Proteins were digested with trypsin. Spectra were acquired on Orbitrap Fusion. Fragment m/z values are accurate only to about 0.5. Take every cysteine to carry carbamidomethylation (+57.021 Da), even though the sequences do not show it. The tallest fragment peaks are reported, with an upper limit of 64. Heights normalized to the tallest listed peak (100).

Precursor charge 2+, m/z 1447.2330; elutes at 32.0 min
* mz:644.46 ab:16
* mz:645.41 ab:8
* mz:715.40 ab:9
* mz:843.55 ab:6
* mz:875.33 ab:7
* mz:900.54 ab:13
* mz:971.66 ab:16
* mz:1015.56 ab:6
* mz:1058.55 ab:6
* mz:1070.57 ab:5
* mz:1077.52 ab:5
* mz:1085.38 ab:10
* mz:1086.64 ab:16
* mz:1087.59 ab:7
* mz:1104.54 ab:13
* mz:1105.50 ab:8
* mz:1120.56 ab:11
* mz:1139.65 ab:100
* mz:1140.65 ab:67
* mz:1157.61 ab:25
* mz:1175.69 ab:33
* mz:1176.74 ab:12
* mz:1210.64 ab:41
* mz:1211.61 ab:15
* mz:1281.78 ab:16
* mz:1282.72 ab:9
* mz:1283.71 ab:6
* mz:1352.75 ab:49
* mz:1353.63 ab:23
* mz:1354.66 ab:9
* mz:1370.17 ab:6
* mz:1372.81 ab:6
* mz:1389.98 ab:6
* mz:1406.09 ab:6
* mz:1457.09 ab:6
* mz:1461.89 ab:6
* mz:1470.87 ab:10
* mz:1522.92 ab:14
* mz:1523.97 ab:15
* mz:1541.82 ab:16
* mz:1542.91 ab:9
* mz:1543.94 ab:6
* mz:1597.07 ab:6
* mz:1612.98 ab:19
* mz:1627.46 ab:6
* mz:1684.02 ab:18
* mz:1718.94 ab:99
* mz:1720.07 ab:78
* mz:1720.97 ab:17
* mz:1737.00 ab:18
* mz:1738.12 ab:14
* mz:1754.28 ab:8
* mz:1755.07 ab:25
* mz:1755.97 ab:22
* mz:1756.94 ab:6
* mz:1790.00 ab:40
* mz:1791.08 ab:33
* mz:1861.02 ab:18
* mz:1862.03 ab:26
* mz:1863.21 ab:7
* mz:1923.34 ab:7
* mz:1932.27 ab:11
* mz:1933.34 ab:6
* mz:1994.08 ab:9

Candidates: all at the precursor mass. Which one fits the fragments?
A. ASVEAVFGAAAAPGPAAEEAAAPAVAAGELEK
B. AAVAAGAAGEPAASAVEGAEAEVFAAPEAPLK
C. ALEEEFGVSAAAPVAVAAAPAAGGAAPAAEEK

The answer is ALEEEFGVSAAAPVAVAAAPAAGGAAPAAEEK, option C. Matched b and y ions stand at 0 for A, 1 for B and 24 for C.

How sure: confident
Labelled peaks: 644.46 = y6, 645.41 = y6 M+1, 715.40 = y7, 843.55 = y9, 875.33 = b8, 900.54 = y10, 971.66 = y11, 1015.56 = b10-H2O, 1086.64 = b11-H2O, 1087.59 = b11-H2O M+1, 1104.54 = b11, 1105.50 = b11 M+1, 1139.65 = y13, 1140.65 = y13 M+1, 1157.61 = b12-H2O, 1175.69 = b12, 1176.74 = b12 M+1, 1210.64 = y14, 1211.61 = y14 M+1, 1281.78 = y15, 1282.72 = y15 M+1, 1352.75 = y16, 1353.63 = y16 M+1, 1522.92 = y18, 1523.97 = b16-H2O, 1541.82 = b16, 1542.91 = b16 M+1, 1612.98 = b17, 1684.02 = b18, 1718.94 = y20, 1720.07 = y20 M+1, 1737.00 = b19-H2O, 1738.12 = b19-H2O M+1, 1755.07 = b19, 1755.97 = b19 M+1, 1790.00 = y21, 1791.08 = y21 M+1, 1861.02 = y22, 1932.27 = y23, 1933.34 = y23 M+1, 1994.08 = b22